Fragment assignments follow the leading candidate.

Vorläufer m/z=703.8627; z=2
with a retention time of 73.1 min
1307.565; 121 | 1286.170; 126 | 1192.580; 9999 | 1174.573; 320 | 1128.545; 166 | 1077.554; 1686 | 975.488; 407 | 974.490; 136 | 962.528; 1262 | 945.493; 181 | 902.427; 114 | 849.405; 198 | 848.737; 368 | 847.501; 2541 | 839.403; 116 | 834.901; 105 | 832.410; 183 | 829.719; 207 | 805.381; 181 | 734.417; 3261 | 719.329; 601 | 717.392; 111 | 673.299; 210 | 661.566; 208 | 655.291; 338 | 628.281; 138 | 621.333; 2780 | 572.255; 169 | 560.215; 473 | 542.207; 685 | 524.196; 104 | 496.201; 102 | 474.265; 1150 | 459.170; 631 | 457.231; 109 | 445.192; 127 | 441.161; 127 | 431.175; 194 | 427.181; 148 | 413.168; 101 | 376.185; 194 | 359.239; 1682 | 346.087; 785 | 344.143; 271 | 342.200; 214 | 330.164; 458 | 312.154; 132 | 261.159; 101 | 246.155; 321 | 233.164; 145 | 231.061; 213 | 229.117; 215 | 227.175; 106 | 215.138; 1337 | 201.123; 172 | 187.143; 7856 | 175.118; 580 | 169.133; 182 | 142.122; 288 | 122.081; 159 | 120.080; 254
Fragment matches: y1 +R = 175.118, y2 +A = 246.155, y3 +I = 359.239, y4 +D = 474.265, y5 +F = 621.333, y6 +L = 734.417, y7 +L = 847.501, y8 +D = 962.528, y9 +D = 1077.554, y10 +D = 1192.580, b2 +TI = 215.138, b3 +D = 330.164, b4 +D = 445.192, b5 +D = 560.215, b6 +L = 673.299, y6-NH3 = 717.392, y8-NH3 = 945.493, y10-H2O = 1174.573, b3-H2O = 312.154, b4-H2O = 427.181, b5-H2O = 542.207, b6-H2O = 655.291, a2 = 187.143, ID-CO internal = 201.123, LL internal = 227.175, ID internal = 229.117, DD internal = 231.061, LF-CO internal = 233.164, LF internal = 261.159, DLL internal = 342.200, IDD internal = 344.143, DDD internal = 346.087, LFD internal = 376.185, DDLL internal = 457.231, IDDD internal = 459.170, imm(F) = 120.080
First choice: TIDDDLLFDIAR
Reliability: 99%
Other contenders: -
PTMs: none; Elemental formula: C62H99N15O22; Mass error: +1.4 ppm; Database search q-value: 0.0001; Protein: 5-methyltetrahydropteroyltriglutamate--homocysteine methyltransferase (metE, P65342); Position in protein: 89-100; Neutral mass: 1405.711 Da; Order not shown by the fragments: T1-I2

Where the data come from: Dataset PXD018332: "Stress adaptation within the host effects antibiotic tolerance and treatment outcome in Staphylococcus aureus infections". The biological source of the sample is Staphylococcus aureus. The study asks how host-mediated stress (acidic pH, neutrophils, murine abscesses) and antibiotic treatment promote antibiotic-tolerant persisters in Staphylococcus aureus. Proteomics of insoluble protein fractions was used to link protein aggregation with dormancy and regrowth. Experimental condition: extract: insoluble protein fraction, trypsin digest. The peptides come from proteins digested with trypsin. The mass spectrometer was Q Exactive.